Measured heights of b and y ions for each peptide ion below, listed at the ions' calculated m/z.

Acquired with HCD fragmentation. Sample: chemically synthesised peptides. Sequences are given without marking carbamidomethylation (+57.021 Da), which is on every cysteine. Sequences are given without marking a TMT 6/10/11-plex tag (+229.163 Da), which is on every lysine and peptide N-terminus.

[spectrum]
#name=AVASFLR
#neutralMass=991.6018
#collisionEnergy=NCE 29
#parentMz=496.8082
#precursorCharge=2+
175.119, 999 y1
288.203, 40 y2
301.207, 250 b1
400.276, 160 b2
435.271, 20 y3
471.313, 160 b3
522.303, 50 y4
558.345, 420 b4
593.341, 150 y5
692.409, 240 y6
705.413, 829 b5
818.497, 440 b6

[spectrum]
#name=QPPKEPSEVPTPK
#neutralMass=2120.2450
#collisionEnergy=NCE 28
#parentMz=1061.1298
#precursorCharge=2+
358.229, 230 b1
376.276, 10 y1
455.282, 10 b2
473.328, 210 y2
671.429, 200 y4
676.385, 10 b8++
725.919, 30 b9++
770.497, 40 y5
824.969, 40 b11++
833.993, 10 y11++
873.496, 30 b12++
882.519, 999 y12++
909.592, 20 b4
1038.635, 60 b5
1083.625, 90 y8
1212.667, 10 y9
1351.762, 20 b8
1450.831, 50 b9
1648.931, 20 b11
1764.031, 20 y12

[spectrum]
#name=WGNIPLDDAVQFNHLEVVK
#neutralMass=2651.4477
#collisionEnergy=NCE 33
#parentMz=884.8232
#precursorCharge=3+
376.276, 577 y1
416.250, 154 b1
473.271, 38 b2
475.344, 500 y2
477.303, 346 y6++
534.324, 115 y7++
574.413, 461 y3
587.314, 269 b3
607.858, 154 y8++
671.888, 115 y9++
700.398, 999 b4
703.455, 922 y4
721.422, 77 y10++
756.940, 154 y11++
814.454, 115 y12++
816.539, 615 y5
910.535, 77 b6
918.965, 230 b14++
953.598, 192 y6
975.507, 115 b15++
977.036, 192 y15++
1025.562, 154 b7
1040.028, 115 b16++
1067.641, 154 y7
1089.563, 77 b17++
1090.599, 38 y17++
1140.589, 154 b8
1211.626, 154 b9
1214.709, 77 y8
1310.694, 154 b10
1438.753, 38 b11

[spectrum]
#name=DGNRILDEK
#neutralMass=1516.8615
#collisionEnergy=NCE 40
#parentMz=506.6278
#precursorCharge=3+
336.685, 360 b4++
345.197, 310 b1
376.276, 629 y1
393.227, 60 b5++
402.219, 170 b2
449.769, 90 b6++
505.318, 839 y2
507.283, 999 b7++
516.262, 250 b3
571.804, 90 b8++
587.343, 490 y8++
620.345, 559 y3
672.363, 260 b4
733.429, 430 y4
785.447, 30 b5
846.513, 120 y5
1013.558, 40 b7

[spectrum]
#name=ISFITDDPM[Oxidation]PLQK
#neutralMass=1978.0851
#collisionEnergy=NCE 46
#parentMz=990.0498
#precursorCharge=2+
343.254, 709 b1
376.276, 480 y1
430.286, 999 b2
504.334, 350 y2
577.355, 649 b3
617.418, 80 y3
690.439, 250 b4
714.471, 410 y4
791.486, 70 b5
906.513, 160 b6
1021.540, 210 b7
1118.593, 20 b8

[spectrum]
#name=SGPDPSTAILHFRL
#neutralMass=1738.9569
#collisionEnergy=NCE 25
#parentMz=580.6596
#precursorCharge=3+
132.102, 20 y1
286.669, 130 y4++
288.203, 40 y2
343.211, 130 y5++
374.224, 40 b2
399.753, 110 y6++
435.271, 310 y3
485.795, 110 y8++
529.311, 10 y9++
572.330, 639 y4
577.838, 669 y10++
586.303, 999 b4
653.354, 100 b11++
683.356, 20 b5
685.414, 480 y5
726.888, 20 b12++
770.388, 80 b6
798.498, 230 y6
869.536, 150 y7
871.436, 30 b7
942.473, 200 b8
970.583, 90 y8
1055.557, 70 b9
1057.615, 40 y9
1168.641, 40 b10

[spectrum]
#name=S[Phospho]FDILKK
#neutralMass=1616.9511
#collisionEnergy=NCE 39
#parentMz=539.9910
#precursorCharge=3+
367.270, 140 y2++
376.276, 470 y1
397.169, 150 b1
423.812, 579 y3++
480.355, 999 y4++
537.868, 190 y5++
611.402, 390 y6++
621.849, 50 b6++
659.264, 130 b3
733.534, 70 y2
772.348, 50 b4
846.618, 50 y3

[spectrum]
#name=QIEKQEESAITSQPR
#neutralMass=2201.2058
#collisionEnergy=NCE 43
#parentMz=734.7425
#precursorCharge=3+
175.119, 300 y1
272.172, 509 y2
358.229, 999 b1
400.230, 90 y3
471.313, 250 b2
479.310, 150 b4++
487.262, 140 y4
543.340, 140 b5++
588.310, 160 y5
600.355, 270 b3
607.861, 200 b6++
672.382, 230 b7++
701.394, 90 y6
715.898, 330 b8++
751.417, 260 b9++
772.431, 90 y7
801.936, 50 y12++
807.959, 70 b10++
858.483, 30 b11++
859.463, 180 y8
866.457, 30 y13++
922.999, 40 y14++
988.506, 120 y9
1014.554, 40 b14++
1117.548, 80 y10
1245.607, 70 y11

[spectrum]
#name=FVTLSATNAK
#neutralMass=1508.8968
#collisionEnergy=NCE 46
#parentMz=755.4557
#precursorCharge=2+
376.276, 210 y1
377.239, 999 b1
447.313, 120 y2
476.307, 370 b2
561.356, 90 y3
577.355, 310 b3
662.403, 80 y4
690.439, 80 b4
733.441, 60 y5
777.471, 120 b5
820.473, 60 y6
848.508, 20 b6
949.556, 20 b7

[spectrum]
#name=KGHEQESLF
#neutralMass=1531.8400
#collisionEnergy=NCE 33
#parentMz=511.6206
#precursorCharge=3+
166.086, 390 y1
279.170, 90 y2
391.258, 190 b3++
455.779, 320 b4++
519.808, 250 b5++
584.330, 549 b6++
627.846, 999 b7++
684.388, 130 b8++